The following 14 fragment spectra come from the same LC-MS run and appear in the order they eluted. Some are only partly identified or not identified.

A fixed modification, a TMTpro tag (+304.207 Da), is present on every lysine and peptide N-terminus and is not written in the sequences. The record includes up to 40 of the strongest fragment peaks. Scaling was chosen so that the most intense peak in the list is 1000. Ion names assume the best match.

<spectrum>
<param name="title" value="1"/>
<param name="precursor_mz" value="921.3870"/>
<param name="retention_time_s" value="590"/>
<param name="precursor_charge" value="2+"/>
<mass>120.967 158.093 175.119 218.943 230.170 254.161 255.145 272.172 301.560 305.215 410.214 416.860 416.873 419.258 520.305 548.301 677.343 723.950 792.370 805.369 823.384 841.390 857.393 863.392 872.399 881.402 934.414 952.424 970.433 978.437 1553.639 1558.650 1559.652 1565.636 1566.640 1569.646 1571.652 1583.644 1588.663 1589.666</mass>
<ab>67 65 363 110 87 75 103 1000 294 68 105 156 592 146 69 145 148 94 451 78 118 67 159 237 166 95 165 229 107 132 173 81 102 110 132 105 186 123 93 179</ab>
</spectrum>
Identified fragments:
175.119,y1 +R
272.172,y2 +P
419.258,b1 +N
548.301,b2 +E
677.343,b3 +E
792.370,b4 +D
978.437,b6 +EG
158.093,y1-NH3
254.161,y2-H2O
255.145,y2-NH3
823.384,y8-H3PO4
952.424,y9-H3PO4
520.305,a2
872.399,prec-H3PO4 2+
305.215,whole tag
Peptide call: NEEDEGHSNSS[Phospho]PR [medium] / NEEDEGHS[Phospho]NSSPR [very low] / NEEDEGHSNS[Phospho]SPR [very low]
Measured neutral mass: 1840.759 Da

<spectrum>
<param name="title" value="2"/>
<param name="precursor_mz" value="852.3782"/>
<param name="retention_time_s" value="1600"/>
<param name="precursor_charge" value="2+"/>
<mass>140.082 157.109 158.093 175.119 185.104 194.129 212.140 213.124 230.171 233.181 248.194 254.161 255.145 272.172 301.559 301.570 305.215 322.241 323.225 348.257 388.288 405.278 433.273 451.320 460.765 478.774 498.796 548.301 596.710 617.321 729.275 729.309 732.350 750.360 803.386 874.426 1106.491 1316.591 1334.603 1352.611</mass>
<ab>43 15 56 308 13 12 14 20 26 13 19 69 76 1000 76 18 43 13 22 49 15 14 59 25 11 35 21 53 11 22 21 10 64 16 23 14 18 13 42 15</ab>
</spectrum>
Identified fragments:
175.119,y1 +R
272.172,y2 +P
803.386,y7
874.426,y8 +A
433.273,b1 +Q
548.301,b2 +D
157.109,y1-H2O
158.093,y1-NH3
254.161,y2-H2O
255.145,y2-NH3
617.321,b3-H3PO4
732.350,b4-H3PO4
1106.491,b8-H3PO4
1334.603,b10-H3PO4
405.278,a1
305.215,whole tag
Peptide call: QDS[Phospho]DASSELDPR [fairly high]
Intensity explained: 78% | Backbone bonds with an ion: 6 of 11 | Measured neutral mass: 1702.742 Da

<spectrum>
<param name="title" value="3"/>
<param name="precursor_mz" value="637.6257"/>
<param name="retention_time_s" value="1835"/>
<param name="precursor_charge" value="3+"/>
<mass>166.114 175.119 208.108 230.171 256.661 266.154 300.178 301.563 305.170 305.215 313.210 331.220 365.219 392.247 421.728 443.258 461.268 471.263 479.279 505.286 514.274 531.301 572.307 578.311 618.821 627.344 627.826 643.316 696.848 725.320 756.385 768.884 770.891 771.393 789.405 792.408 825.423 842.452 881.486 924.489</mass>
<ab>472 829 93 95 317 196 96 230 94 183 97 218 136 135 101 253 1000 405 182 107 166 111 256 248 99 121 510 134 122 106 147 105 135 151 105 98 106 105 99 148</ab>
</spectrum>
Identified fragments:
175.119,y1 +R
331.220,y2 +R
166.114,y2 2+
531.301,y4 +AE
266.154,y4 2+
392.247,b1 +S
313.210,y2-H2O
514.274,y4-NH3
643.316,y5-NH3
842.452,y7-H3PO4
421.728,y7-H3PO4 2+
471.263,y8-H3PO4 2+
627.826,y11-H3PO4 2+
461.268,b2-H3PO4
725.320,b4-H2O
305.215,whole tag
Peptide call: SS[Phospho]PSEVS[Phospho]LEAERR [fairly high]
Intensity explained: 57% | Backbone bonds with an ion: 4 of 12 | Measured neutral mass: 1909.855 Da

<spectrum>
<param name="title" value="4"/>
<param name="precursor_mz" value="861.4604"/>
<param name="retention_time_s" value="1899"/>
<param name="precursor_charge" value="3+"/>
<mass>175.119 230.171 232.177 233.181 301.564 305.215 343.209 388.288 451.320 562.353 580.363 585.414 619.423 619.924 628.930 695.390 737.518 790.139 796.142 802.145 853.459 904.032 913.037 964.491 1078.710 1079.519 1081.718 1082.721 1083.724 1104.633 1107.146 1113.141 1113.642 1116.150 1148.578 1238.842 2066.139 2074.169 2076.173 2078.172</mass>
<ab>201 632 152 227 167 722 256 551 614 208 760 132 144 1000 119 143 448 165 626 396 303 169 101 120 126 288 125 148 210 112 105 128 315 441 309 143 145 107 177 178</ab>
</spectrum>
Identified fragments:
451.320,y1 +K
580.363,y2 +E
695.390,y3 +D
853.459,y5 +GT
737.518,b1 +K
585.414,b2 2+ +K
562.353,y2-H2O
964.491,y6-H2O
1148.578,y8-H3PO4
1238.842,b3-H3PO4
619.924,b3-H3PO4 2+
305.215,whole tag
Peptide call: KKS[Phospho]PS[Phospho]EGTDEK [fairly high]
Intensity explained: 43% | Backbone bonds with an ion: 6 of 10 | Measured neutral mass: 2581.359 Da

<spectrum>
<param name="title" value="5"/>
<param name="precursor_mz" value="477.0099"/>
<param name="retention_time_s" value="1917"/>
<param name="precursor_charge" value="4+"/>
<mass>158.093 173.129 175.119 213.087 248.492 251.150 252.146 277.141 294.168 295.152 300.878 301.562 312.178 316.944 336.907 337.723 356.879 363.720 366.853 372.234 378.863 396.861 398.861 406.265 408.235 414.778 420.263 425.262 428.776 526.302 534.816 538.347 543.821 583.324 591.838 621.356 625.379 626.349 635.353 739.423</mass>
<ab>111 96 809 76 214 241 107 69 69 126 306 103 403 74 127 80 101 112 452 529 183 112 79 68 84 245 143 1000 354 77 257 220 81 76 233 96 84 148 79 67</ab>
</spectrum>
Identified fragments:
175.119,y1 +R
312.178,y2 +H
425.262,y3 +L
538.347,y4 +I
625.379,y5 +S
739.423,y6 +N
337.723,b3 2+ +RRG
158.093,y1-NH3
294.168,y2-H2O
295.152,y2-NH3
408.235,y3-NH3
372.234,b4-H3PO4 2+
428.776,b5-H3PO4 2+
534.816,b7-H3PO4 2+
591.838,b8-H3PO4 2+
635.353,b9-H3PO4 2+
213.087,internal-PD
251.150,internal-LH
Peptide call: RRGS[Phospho]LPDNSILHR [high]
Intensity explained: 61% | Backbone bonds with an ion: 7 of 12 | Measured neutral mass: 1904.010 Da

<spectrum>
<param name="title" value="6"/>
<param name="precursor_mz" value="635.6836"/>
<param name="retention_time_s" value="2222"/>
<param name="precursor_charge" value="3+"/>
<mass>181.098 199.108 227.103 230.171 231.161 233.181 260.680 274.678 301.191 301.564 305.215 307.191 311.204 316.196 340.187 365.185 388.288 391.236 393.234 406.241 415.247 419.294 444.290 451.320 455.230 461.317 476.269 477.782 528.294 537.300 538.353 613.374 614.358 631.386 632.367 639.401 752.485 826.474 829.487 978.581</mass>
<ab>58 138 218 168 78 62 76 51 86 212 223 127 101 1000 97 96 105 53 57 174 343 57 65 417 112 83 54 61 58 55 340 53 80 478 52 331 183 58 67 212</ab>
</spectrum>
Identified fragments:
451.320,y1 +K
538.353,y2 +S
639.401,y3 +T
752.485,y4 +L
978.581,y6 +PE
461.317,b1 +R
231.161,b1 2+
274.678,b2 2+ +S
365.185,b3 2+ +T[Phospho]
631.386,b3-H3PO4
316.196,b3-H3PO4 2+
829.487,b5-H3PO4
415.247,b5-H3PO4 2+
455.230,b5-H2O 2+
528.294,b7-H3PO4 2+
181.098,internal-PT-H2O
199.108,internal-PT
227.103,internal-PE
340.187,internal-PEL
305.215,whole tag
Peptide call: RST[Phospho]PTPELTSK [fairly high] / RS[Phospho]TPTPELTSK [very low]
Intensity explained: 72% | Backbone bonds with an ion: 8 of 10 | Measured neutral mass: 1904.029 Da

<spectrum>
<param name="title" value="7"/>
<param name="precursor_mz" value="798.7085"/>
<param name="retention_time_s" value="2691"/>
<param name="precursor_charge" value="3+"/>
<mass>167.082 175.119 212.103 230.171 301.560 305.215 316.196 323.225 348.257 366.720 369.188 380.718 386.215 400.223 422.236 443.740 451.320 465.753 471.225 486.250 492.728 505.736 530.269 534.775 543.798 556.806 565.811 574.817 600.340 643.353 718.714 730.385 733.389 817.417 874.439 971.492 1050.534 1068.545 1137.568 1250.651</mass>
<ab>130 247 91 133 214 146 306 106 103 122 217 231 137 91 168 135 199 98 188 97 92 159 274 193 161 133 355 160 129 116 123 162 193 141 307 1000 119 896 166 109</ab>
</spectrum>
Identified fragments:
175.119,y1 +R
386.215,y3 +PN
530.269,y5 +GS
643.353,y6 +I
730.385,y7 +S
817.417,y8 +S
874.439,y9 +G
971.492,y10 +P
486.250,y10 2+
1068.545,y11 +P
534.775,y11 2+
369.188,y3-NH3
1050.534,y11-H2O
1137.568,y12-H3PO4
1250.651,y13-H3PO4
316.196,b3-H3PO4 2+
380.718,b4-H3PO4 2+
471.225,b5-H2O 2+
212.103,internal-PN
305.215,whole tag
Peptide call: RTS[Phospho]ETSIS[Phospho]PPGSSIGSPNR [medium] / RT[Phospho]SETSIS[Phospho]PPGSSIGSPNR [very low]
Measured neutral mass: 2393.104 Da

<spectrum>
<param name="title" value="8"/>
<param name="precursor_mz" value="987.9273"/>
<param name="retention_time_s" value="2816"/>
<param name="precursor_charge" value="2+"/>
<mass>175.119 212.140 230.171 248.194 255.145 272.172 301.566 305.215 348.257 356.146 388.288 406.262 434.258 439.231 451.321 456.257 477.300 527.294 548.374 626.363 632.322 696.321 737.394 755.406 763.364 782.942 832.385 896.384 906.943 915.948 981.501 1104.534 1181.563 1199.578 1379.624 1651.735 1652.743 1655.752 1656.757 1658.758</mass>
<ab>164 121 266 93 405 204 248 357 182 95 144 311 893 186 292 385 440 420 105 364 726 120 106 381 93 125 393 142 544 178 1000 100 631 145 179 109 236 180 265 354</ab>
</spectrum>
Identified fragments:
175.119,y1 +R
272.172,y2 +P
456.257,y4 +PS
527.294,y5 +A
626.363,y6 +V
755.406,y7 +E
981.501,y9 +PE
434.258,b1 +E
696.321,b3 +M[Oxidation]D
255.145,y2-NH3
439.231,y4-NH3
737.394,y7-H2O
1181.563,y11-H3PO4
632.322,b3-CH4SO
763.364,b4-CH4SO
896.384,b5-H3PO4
406.262,a1
356.146,internal-PEE
305.215,whole tag
Peptide call: EM[Oxidation]DMS[Phospho]PEEVAPSPR [high]
Intensity explained: 60% | Backbone bonds with an ion: 9 of 13 | Measured neutral mass: 1973.840 Da

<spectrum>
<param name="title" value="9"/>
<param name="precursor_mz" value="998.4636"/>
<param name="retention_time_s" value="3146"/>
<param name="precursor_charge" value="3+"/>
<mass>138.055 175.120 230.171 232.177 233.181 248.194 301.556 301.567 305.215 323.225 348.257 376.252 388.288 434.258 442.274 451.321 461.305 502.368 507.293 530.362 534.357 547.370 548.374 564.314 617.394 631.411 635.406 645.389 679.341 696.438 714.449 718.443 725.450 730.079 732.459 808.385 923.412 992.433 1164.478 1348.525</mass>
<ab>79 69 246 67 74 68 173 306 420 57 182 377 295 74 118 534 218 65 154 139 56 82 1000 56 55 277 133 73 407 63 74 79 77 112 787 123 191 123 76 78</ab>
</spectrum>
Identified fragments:
451.321,y1 +K
548.374,y2 +P
635.406,y3 +S
732.459,y4 +P
631.411,y6 2+ +PK
725.450,y8 2+ +TS
376.252,b1 +A
507.293,b2 +M
564.314,b3 +G
679.341,b4 +D
808.385,b5 +E
923.412,b6 +D
530.362,y2-H2O
617.394,y3-H2O
714.449,y4-H2O
992.433,b7-H3PO4
1164.478,b9-H3PO4
348.257,a1
718.443,internal-TSPK
305.215,whole tag
Peptide call: AMGDEDS[Phospho]GDS[Phospho]DTSPKPSPK [medium] / AMGDEDS[Phospho]GDSDTS[Phospho]PKPSPK [very low] / AMGDEDS[Phospho]GDSDT[Phospho]SPKPSPK [very low]
Measured neutral mass: 2992.369 Da

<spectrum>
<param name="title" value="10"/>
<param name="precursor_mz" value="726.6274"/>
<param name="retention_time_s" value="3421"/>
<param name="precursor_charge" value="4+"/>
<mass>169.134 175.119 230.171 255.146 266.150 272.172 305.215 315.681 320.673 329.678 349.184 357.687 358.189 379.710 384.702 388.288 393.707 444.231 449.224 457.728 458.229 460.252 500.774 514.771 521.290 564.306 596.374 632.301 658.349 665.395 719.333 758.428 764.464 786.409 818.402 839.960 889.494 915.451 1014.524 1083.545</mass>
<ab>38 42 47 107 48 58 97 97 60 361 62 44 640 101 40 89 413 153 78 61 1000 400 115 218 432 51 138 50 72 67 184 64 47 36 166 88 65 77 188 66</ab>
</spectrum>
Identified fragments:
175.119,y1 +R
272.172,y2 +P
460.252,y4 +TS
632.301,y6 +GD
719.333,y7 +S
818.402,y8 +V
1014.524,y10 +PV
521.290,b2 +TD
658.349,b3 +H
329.678,b3 2+
358.189,b4 2+ +G
786.409,b5 +A
393.707,b5 2+
915.451,b6 +E
458.229,b6 2+
514.771,b7 2+ +I
564.306,b8 2+ +V
255.146,y2-NH3
1083.545,y11-H3PO4
758.428,y12-H3PO4 2+
839.960,y13-H3PO4 2+
889.494,y14-H3PO4 2+
320.673,b3-H2O 2+
349.184,b4-H2O 2+
384.702,b5-H2O 2+
449.224,b6-H2O 2+
596.374,internal-YK
305.215,whole tag
Peptide call: TDHGAEIVYKS[Phospho]PVVSGDTSPR [high]
Intensity explained: 85% | Backbone bonds with an ion: 14 of 20 | Measured neutral mass: 2902.480 Da

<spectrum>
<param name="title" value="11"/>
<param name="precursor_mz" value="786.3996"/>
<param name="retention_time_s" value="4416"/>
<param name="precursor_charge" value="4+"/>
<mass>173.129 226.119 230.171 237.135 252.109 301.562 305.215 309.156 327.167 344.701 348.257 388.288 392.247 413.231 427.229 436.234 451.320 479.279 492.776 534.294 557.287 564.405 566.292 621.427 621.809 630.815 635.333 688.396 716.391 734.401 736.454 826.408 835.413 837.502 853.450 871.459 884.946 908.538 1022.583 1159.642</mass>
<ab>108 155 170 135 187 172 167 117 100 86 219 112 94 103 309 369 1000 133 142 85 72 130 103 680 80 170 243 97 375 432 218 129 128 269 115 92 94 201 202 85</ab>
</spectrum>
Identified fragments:
451.320,y1 +K
564.405,y2 +I
621.427,y3 +G
736.454,y4 +D
837.502,y5 +T
908.538,y6 +A
1022.583,y7 +N
1159.642,y8 +H
392.247,b1 +S
479.279,b2 +S
635.333,b4-H3PO4
734.401,b5-H3PO4
871.459,b6-H3PO4
436.234,b6-H3PO4 2+
492.776,b7-H3PO4 2+
566.292,b8-H3PO4 2+
630.815,b9-H3PO4 2+
226.119,internal-PQ
237.135,internal-VH
252.109,internal-HN
309.156,internal-PQT-H2O
327.167,internal-PQT
305.215,whole tag
Peptide call: SSS[Phospho]SVHLM[Oxidation]EPQTTVVHNATDGIK [low] / SSSS[Phospho]VHLM[Oxidation]EPQTTVVHNATDGIK [low]
Measured neutral mass: 3141.569 Da

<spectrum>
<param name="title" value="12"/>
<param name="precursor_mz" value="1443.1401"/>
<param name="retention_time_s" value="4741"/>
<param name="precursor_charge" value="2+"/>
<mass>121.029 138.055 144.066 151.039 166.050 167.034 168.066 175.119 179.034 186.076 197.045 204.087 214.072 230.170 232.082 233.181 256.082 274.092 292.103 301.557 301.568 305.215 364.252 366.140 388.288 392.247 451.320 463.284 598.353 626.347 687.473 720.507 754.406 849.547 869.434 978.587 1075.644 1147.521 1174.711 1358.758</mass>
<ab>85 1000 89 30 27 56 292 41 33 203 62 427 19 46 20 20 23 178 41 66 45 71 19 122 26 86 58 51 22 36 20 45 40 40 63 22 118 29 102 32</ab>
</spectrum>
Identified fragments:
175.119,y1 +R
720.507,y3 +LK
849.547,y4 +E
978.587,y5 +E
1075.644,y6 +P
1174.711,y7 +V
392.247,b1 +S
463.284,b2 +A
626.347,b3 +Y
754.406,b4 +Q
869.434,b5 +D
1147.521,b7 +YD
1358.758,y9-H3PO4
364.252,a1
598.353,a3
305.215,whole tag
Peptide call: SAYQDYDS[Phospho]DS[Phospho]DVPEELKR [fairly high] / SAYQDY[Phospho]DSDS[Phospho]DVPEELKR [very low]
Intensity explained: 21% | Backbone bonds with an ion: 12 of 17 | Measured neutral mass: 2884.266 Da

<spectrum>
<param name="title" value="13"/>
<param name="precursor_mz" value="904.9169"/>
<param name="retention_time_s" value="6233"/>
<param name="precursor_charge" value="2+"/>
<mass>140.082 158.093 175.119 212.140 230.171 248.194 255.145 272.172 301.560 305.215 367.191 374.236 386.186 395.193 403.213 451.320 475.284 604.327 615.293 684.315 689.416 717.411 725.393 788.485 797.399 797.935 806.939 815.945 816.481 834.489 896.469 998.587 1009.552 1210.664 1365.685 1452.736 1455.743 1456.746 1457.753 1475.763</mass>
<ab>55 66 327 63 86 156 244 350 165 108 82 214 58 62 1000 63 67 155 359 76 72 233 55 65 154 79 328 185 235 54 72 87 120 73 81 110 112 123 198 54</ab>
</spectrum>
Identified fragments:
175.119,y1 +R
272.172,y2 +P
403.213,y3 +M
615.293,y5 +PD
158.093,y1-NH3
255.145,y2-NH3
386.186,y3-NH3
684.315,y6-H3PO4
797.399,y7-H3PO4
896.469,y8-H3PO4
1009.552,y9-H3PO4
475.284,b2-H3PO4
604.327,b3-H3PO4
717.411,b4-H3PO4
816.481,b5-H3PO4
305.215,whole tag
Peptide call: S[Phospho]TELVLS[Phospho]PDMPR [fairly high] / ST[Phospho]ELVLS[Phospho]PDMPR [very low]
Intensity explained: 58% | Backbone bonds with an ion: 4 of 11 | Measured neutral mass: 1807.819 Da

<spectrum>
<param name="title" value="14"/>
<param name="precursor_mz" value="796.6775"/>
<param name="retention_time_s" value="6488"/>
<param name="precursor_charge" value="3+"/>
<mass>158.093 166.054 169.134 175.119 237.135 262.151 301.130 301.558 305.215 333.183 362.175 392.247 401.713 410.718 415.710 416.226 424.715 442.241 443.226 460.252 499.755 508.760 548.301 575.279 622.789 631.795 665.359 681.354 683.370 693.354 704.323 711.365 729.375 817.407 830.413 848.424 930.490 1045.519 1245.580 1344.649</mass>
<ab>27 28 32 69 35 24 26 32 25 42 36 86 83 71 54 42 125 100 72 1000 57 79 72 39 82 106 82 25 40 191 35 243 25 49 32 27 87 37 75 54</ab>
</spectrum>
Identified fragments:
175.119,y1 +R
262.151,y2 +S
460.252,y4 +PT
575.279,y5 +D
704.323,y6 +E
817.407,y7 +L
930.490,y8 +L
1045.519,y9 +D
392.247,b1 +S
158.093,y1-NH3
442.241,y4-H2O
443.226,y4-NH3
1245.580,y11-H3PO4
1344.649,y12-H3PO4
548.301,b3-H3PO4
711.365,b4-H3PO4
848.424,b5-H3PO4
424.715,b5-H3PO4 2+
237.135,internal-HV
301.130,internal-YH
305.215,whole tag
Peptide call: SSS[Phospho]YHVS[Phospho]MDLLEDPTSR [low] / SS[Phospho]SYHVS[Phospho]MDLLEDPTSR [very low]
Measured neutral mass: 2387.011 Da

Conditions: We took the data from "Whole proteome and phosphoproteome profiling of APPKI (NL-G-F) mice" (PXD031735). The biological source of the sample is Mus musculus. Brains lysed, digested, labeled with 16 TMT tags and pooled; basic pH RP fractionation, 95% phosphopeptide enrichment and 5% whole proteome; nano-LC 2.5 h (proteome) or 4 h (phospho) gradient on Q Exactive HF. Conditions of this sample: material: brain. Proteins were subjected to digestion with trypsin. Instrument: Q Exactive HF, HCD.